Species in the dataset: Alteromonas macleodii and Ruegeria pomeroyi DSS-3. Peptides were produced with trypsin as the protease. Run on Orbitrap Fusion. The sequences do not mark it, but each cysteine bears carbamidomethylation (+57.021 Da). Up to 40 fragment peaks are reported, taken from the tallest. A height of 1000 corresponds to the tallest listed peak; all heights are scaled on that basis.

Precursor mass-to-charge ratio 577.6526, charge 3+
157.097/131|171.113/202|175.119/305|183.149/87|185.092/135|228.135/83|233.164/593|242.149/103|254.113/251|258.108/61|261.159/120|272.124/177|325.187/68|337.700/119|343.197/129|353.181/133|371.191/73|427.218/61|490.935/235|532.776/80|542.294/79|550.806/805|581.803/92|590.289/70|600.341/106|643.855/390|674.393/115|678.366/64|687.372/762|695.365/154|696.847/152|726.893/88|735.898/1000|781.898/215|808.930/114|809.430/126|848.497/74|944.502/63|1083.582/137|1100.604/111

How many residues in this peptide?
Residues: 15.

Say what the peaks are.
735.90 [y13²⁺], 550.81 [y9²⁺], 687.37 [y12²⁺], 233.16 [a2], 643.86 [y11²⁺], 175.12 [y1], 254.11 [int(PSS-H2O)], 490.94 [y13³⁺], 272.12 [int(PSS)], 1083.58 [y9-NH3], 185.09 [int(PS)], 157.10 [int(PS-CO)], 809.43 [y14²⁺], 261.16 [b2], 337.70 [y5²⁺], 674.39 [y5], 1100.60 [y9], 600.34 [y10²⁺], 726.89 [y13-H2O²⁺], 542.29 [y9-NH3²⁺], 371.19 [int(PSSV)], 678.37 [y12-H2O²⁺], 427.22 [int(PLTD)]

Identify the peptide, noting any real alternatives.
LFPSSVPLTDELTRR (99%)